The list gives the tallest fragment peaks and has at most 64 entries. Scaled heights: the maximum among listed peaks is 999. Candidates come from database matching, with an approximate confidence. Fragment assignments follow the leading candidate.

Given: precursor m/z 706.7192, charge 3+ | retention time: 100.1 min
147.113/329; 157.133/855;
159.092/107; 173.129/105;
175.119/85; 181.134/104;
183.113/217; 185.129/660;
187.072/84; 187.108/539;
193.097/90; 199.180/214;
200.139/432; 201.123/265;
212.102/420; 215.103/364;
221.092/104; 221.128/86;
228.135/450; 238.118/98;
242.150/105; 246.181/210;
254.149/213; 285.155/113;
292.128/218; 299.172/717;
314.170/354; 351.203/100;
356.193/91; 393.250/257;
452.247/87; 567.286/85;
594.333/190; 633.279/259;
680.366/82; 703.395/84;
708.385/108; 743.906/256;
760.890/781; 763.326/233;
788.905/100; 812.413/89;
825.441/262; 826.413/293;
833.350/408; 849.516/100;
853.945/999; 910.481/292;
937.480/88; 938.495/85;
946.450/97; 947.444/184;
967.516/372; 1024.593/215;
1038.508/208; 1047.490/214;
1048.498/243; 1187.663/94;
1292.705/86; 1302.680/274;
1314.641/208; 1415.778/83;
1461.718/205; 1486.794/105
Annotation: 147.113 y1, 157.133 a2, 185.129 b2, 193.097 internal GY-CO, 200.139 internal LN-CO, 221.092 internal GY, 228.135 internal LN, 246.181 y2, 285.155 internal NLG, 292.128 internal GYA, 299.172 b3, 393.250 y3, 452.247 b5-NH3, 594.333 y9^2, 708.385 y11^2, 743.906 y12^2, 825.441 y13^2, 853.945 y14^2, 910.481 y15^2, 967.516 y16^2, 1024.593 y8, 1187.663 y9, 1302.680 y10, 1415.778 y11, 1486.794 y12
Match: ALNLGYALDYAQRYIFVK - very strong
Mass error: +2.3 ppm; Matched intensity: 50%; Backbone bonds with an ion: 12 of 17

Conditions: This one is from Homo sapiens. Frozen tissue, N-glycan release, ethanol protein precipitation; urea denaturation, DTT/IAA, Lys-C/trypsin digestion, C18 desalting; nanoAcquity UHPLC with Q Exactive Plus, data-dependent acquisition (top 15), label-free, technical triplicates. The sample: material: lung tissue; clinical group: adjacent non-malignant lung tissue; method: nanoLC-MS/MS, Q Exactive Plus, data-dependent, label-free. The digesting enzyme was trypsin. Spectra were acquired by HCD fragmentation.